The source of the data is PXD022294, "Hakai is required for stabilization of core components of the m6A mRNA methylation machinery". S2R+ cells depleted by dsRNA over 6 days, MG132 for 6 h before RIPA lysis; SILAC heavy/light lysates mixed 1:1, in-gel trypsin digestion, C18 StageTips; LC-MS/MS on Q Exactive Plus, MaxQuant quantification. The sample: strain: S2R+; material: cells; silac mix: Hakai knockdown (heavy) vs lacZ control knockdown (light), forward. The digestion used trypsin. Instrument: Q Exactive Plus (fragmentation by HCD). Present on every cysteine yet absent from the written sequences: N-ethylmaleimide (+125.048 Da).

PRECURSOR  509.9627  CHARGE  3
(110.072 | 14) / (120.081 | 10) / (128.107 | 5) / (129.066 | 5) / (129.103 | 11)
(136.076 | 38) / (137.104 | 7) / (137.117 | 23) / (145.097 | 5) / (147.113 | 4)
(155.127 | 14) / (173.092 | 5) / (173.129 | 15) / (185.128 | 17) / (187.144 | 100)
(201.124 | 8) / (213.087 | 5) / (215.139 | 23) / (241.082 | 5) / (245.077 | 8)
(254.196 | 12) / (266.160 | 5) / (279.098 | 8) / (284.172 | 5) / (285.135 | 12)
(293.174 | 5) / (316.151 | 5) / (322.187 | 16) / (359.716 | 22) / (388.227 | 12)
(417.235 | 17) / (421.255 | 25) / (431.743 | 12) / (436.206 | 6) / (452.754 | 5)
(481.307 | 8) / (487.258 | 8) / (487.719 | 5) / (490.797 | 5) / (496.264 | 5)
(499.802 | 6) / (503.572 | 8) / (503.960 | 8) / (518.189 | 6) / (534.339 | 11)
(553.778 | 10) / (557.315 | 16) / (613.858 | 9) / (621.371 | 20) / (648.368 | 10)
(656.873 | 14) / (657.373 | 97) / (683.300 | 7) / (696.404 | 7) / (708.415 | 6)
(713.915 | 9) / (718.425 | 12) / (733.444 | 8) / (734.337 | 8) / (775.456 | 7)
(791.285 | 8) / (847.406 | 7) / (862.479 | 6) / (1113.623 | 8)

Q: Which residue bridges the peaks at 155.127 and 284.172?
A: With a residue mass of 129.043, glutamate (E) matches the gap of 129.045.

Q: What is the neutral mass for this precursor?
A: Computed: 1526.866 Da. Method: (m/z − 1.00728) × 3.

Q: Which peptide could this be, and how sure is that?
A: TLSIDEK[+8.0142]AEIK[+8.0142]EK[+8.0142]
Posterior probability: 99%

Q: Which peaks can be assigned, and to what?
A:
* 137.12 = y1-18
* 155.13 = y1
* 187.14 = a2
* 215.14 = b2
* 266.16 = y2-18
* 284.17 = y2
* 316.15 = int SID
* 490.80 = y8-18^2
* 499.80 = y8^2
* 503.96 = precursor-18^3
* 557.32 = y9^2
* 613.86 = y10^2
* 648.37 = y11-18^2
* 657.37 = y11^2
* 713.92 = y12^2
* 733.44 = y6
* 1113.62 = y9

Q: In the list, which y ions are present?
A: y1, y2, y6, y8, y9, y10, y11 and y12.

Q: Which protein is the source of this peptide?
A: HDC19372 (HDC19372, Q6II96), residues 10 to 22 (not unique: other genes encoding it, 1).

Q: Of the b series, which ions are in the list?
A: b2.

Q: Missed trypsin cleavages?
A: The peptide contains none.